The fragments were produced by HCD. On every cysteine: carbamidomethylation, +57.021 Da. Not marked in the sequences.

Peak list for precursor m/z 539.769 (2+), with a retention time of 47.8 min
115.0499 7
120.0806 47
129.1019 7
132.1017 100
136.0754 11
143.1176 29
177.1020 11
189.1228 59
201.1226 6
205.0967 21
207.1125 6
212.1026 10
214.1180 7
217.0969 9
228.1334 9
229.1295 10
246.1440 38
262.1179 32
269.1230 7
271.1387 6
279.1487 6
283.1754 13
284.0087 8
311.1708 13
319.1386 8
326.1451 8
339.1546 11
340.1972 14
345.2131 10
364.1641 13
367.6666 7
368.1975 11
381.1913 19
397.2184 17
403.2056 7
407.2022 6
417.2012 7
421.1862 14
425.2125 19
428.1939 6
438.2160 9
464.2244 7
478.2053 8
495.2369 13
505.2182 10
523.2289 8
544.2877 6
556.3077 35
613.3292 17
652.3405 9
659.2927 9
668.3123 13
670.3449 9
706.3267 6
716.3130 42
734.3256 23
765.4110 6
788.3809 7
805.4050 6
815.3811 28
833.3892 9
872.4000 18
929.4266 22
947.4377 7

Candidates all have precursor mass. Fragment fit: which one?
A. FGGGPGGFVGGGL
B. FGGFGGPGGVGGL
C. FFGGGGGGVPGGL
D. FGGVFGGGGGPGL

It is B, FGGFGGPGGVGGL. Compare the matched b and y ions: 8 for A, 13 for B, 9 for C and 5 for D.

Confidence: almost certain, 99%
Peak labels: int(GG) (115.05), immonium F (120.08), y1 (132.10), a2 (177.10), y2 (189.12), b2 (205.10), int(GGP) (212.10), int(GGV) (214.12), y3-H2O (228.13), y3 (246.14), b3 (262.12), int(GGPG) (269.12), int(GGVG) (271.14), int(PGGV) (311.17), int(GGFG) (319.14), y4 (345.21), int(PGGVGG) (425.21), a6 (495.24), b6-H2O (505.22), b6 (523.23), y7 (556.31), y8 (613.33), b8-H2O (659.29), y9 (670.34), a9 (706.33), b9-H2O (716.31), b9 (734.33), b10-H2O (815.38), b10 (833.39), b11-H2O (872.40), b12-H2O (929.43), b12 (947.44)